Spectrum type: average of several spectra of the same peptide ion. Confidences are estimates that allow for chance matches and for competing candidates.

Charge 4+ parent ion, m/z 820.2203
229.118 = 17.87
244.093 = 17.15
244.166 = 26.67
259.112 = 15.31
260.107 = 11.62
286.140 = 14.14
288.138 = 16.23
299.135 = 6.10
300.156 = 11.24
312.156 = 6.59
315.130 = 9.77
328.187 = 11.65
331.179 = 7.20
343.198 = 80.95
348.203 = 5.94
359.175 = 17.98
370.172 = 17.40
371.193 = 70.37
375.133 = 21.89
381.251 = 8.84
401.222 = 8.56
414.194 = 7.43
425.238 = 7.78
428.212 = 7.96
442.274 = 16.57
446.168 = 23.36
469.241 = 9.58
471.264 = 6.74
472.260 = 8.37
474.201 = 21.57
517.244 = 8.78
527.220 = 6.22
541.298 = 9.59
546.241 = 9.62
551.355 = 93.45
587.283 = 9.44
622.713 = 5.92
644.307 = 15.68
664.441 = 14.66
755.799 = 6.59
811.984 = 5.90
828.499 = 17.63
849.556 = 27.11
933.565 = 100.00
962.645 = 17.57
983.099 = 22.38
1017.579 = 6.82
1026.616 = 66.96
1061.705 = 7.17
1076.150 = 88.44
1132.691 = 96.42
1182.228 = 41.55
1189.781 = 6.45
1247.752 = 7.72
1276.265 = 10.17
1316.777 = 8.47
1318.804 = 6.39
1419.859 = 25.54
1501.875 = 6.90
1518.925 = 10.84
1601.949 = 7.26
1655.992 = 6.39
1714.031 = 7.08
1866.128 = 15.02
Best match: AADIVADAGMVIVSVPIHVTEQVIGKLPPLPK
Confidence in the match: very strong
Could also be: none found
Elemental formula: C150H253N37O42S; Calculated mass: 3276.8520 Da; Explained intensity: 79%; Backbone bonds with an ion: 20 of 31; Species: Escherichia coli
Interpreted peaks: internal DI = 229.118 | internal DAG = 244.093 | y2+ = 244.166 | internal AGM = 260.107 | internal VAD = 286.140 | internal GMV = 288.138 | internal ADI = 300.156 | internal ADAG = 315.130 | internal DIV = 328.187 | a4+ = 343.198 | internal PIH = 348.203 | internal AGMV = 359.175 | b4+ = 371.193 | internal DAGM = 375.133 | internal GMVI = 401.222 | b6+ = 541.298 | y5+ = 551.355 | y17+++ = 622.713 | y6+ = 664.441 | y15++ = 828.499 | y8+ = 849.556 | y17++ = 933.565 | y9+ = 962.645 | y18++ = 983.099 | y19++ = 1026.616 | y10+ = 1061.705 | y20++ = 1076.150 | y21++ = 1132.691 | y22++ = 1182.228 | y23++ = 1247.752 | y24++ = 1276.265 | y12+ = 1318.804 | y13+ = 1419.859 | y14+ = 1518.925 | y15+ = 1655.992 | y17+ = 1866.128

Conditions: The sample was prepared from Escherichia coli. Fragmentation was carried out by HCD.